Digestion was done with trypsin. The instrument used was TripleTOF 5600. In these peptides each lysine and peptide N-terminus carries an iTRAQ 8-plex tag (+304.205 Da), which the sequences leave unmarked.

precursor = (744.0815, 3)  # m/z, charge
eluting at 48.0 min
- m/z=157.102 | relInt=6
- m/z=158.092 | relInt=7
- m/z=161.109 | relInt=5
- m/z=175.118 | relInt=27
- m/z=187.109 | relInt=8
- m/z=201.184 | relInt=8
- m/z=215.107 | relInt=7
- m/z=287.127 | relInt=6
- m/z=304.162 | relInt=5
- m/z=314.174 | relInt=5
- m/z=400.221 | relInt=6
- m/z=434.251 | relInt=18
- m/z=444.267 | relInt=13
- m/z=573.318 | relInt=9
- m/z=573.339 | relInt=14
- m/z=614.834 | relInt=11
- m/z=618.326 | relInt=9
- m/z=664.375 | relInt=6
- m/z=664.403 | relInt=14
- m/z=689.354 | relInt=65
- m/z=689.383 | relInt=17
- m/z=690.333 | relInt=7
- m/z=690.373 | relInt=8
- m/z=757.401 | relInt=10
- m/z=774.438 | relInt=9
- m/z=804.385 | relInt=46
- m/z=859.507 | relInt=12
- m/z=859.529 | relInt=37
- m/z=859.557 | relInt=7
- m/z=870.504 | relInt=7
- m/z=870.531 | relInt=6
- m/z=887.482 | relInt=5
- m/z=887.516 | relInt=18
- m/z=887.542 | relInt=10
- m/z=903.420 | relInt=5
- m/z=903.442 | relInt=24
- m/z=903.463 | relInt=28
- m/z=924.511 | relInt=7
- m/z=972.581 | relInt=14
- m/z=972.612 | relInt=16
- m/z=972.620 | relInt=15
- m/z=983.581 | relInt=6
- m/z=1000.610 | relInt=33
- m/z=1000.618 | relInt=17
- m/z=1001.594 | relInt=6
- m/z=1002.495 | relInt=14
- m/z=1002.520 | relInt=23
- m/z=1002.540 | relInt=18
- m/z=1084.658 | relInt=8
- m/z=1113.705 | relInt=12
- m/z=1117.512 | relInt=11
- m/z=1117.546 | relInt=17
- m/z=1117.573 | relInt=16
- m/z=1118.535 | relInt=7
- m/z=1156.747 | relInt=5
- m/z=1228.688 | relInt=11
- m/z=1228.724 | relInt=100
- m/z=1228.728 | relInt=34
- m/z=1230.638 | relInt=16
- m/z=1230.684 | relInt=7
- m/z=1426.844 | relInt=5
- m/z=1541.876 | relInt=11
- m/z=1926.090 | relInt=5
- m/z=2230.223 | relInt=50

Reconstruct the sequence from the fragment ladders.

Converting the precursor at m/z 744.0815 (3+) to neutral mass gives 2229.223 Da.

y series from the C-terminal end, starting value H2O + H+ (19.018):
y1 175.118: +156.100 = R
y2 304.162: +129.044 = E
y? 618.326: +314.164 = a gap, not read here
y? 689.354: +71.028 = A
y? 804.385: +115.031 = D
y? 903.463: +99.078 = V
y? 1002.520: +99.057 = V
y? 1117.546: +115.026 = D
y? 1230.638: +113.092 = L/I
Subtract the last y ion from the whole peptide (MH+): 999.59 = a gap, not read here

Reading the b ions from the N-terminus, with a proton (1.007) as the start:
b1 434.251: +433.244 = E with the terminal +304.21
b? 774.438: +340.187 = a gap, not read here
b? 887.516: +113.078 = L/I
b? 1000.610: +113.094 = L/I
b? 1113.705: +113.095 = L/I
b? 1228.724: +115.019 = D
b? 1426.844: +198.120 = a mass that would fit P + T, or V + V
b? 1541.876: +115.032 = D

Result: E[340.187]LLLDVVDA[314.164]ER, incomplete where a mass is shown. L stands for leucine or isoleucine, which have the same mass.

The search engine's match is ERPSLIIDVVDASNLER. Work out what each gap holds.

340.187: RPS, 340.186 by calculation
314.164: SNL, 314.159 by calculation
The peptide's calculated mass is 2229.227 Da.

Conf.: almost certain, 99%
Fragment annotation: 175.118 -> y1 | 304.162 -> y2 | 618.326 -> y5 | 689.354 -> y6 | 804.385 -> y7 | 903.463 -> y8 | 1002.520 -> y9 | 1117.546 -> y10 | 1230.638 -> y11 | 434.251 -> b1 | 774.438 -> b4 | 887.516 -> b5 | 444.267 -> b5++ | 1000.610 -> b6 | 1113.705 -> b7 | 1228.724 -> b8 | 664.403 -> b9++ | 1426.844 -> b10 | 1541.876 -> b11 | 158.092 -> y1-NH3 | 287.127 -> y2-NH3 | 400.221 -> y3-NH3 | 573.339 -> b2-NH3 | 757.401 -> b4-NH3 | 870.504 -> b5-NH3 | 983.581 -> b6-NH3 | 859.529 -> a5 | 972.612 -> a6 | 2230.223 -> precursor | 187.109 -> internal DV-CO | 215.107 -> internal DV | 314.174 -> internal DVV | 1118.535 -> y10 13C